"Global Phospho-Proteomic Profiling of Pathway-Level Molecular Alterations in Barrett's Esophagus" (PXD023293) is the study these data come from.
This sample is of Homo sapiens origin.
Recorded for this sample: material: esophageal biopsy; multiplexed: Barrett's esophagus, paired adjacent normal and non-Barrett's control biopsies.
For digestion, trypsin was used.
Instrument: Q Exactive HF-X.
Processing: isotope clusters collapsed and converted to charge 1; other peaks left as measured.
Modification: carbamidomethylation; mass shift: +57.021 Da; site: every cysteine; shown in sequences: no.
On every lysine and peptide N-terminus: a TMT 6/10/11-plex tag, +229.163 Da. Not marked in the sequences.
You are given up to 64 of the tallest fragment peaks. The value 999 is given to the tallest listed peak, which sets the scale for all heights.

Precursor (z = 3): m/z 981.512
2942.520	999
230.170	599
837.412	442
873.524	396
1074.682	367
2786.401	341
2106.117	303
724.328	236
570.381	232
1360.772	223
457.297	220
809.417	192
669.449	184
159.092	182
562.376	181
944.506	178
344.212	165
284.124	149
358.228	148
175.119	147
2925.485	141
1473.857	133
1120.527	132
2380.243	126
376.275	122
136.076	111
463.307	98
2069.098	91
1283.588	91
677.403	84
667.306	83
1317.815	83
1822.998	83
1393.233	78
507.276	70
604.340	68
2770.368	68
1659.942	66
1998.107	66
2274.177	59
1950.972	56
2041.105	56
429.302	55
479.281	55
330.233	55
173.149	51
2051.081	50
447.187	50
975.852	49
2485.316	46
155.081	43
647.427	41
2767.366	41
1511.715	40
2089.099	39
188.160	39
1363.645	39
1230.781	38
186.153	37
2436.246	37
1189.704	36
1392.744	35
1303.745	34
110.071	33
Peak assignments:
  136.08 Imm-Y
  159.09 Imm-W
  175.12 y1
  230.17 cleaved tag
  284.12 PGE internal
  344.21 b1
  447.19 PGEY internal
  479.28 a2
  507.28 b2
  604.34 y5
  667.31 b3
  724.33 b4
  809.42 a5
  837.41 b5
  1074.68 y7
  1120.53 b8
  1189.70 y8
  1283.59 b9
  1303.75 y9
  1360.77 y10
  1473.86 y11
  1659.94 y12
  1823.00 y13
  2089.10 y16-NH3
  2106.12 y16
  2436.25 y19
  2942.52 precursor
Rank 1: NYCGLPGEYWLGNDKISQLTR
ID confidence: 99%
Not ruled out: nothing close
Modifications: only the fixed ones; Calculated monoisotopic mass: 2941.5162 Da; Share of listed intensity explained: 58%; Bonds covered: 14 of 20; Species: Homo sapiens; Measured neutral mass: 2941.514 Da; Residues whose order the peaks leave open: P6-E8, K15-I16, S17-T20